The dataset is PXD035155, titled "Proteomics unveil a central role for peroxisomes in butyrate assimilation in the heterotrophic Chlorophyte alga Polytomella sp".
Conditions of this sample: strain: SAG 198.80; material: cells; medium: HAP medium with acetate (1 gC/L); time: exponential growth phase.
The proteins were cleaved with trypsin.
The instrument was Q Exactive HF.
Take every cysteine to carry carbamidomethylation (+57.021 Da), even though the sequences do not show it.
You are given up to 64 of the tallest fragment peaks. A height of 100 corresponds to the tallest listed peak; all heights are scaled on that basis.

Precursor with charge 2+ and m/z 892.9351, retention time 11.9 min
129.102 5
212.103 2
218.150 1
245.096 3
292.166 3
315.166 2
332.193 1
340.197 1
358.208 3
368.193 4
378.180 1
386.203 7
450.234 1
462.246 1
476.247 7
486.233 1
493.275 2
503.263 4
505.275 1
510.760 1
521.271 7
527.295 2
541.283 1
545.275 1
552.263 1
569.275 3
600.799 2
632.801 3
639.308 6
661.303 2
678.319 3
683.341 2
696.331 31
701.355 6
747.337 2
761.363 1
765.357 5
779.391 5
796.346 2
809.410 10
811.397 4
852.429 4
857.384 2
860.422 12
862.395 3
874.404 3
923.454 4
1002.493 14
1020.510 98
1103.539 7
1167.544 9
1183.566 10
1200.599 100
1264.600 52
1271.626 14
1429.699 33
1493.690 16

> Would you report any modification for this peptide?
Yes, it bears oxidation on M7.

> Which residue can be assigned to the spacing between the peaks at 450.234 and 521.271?
It works out to 71.037, which fits alanine (A) (residue mass 71.037).

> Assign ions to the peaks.
y2 218.150
y3 332.193
y5 476.247
y6 639.308
y7 696.331
y8 809.410
y9 923.454
y10 1020.510
y10++ 510.760
y11 1167.544
y12 1264.600
y12++ 632.801
y15 1493.690
y16++ 811.397
b2 292.166
b4 450.234
b5 521.271
b7 765.357
b10++ 545.275
y1-H2O 129.102
y3-NH3 315.166
y7-H2O 678.319
y10-H2O 1002.493
y12-CH4SO 1200.599
y12-CH4SO++ 600.799
y15-CH4SO 1429.699
b5-H2O 503.263
b7-H2O 747.337
a5 493.275
int PN 212.103
int PM(ox) 245.096
int KGTA 358.208
int PM(ox)PNI 569.275

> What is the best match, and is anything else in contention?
{"YKGTAPM(ox)PNIGYGSNAK": "very high"}

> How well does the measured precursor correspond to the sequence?
The calculated m/z comes out at 892.9354, for an error of -0.4 ppm.

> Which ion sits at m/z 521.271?
The signal at m/z 521.271 corresponds to b5, namely the first 5 residues (YKGTA), charge 1+.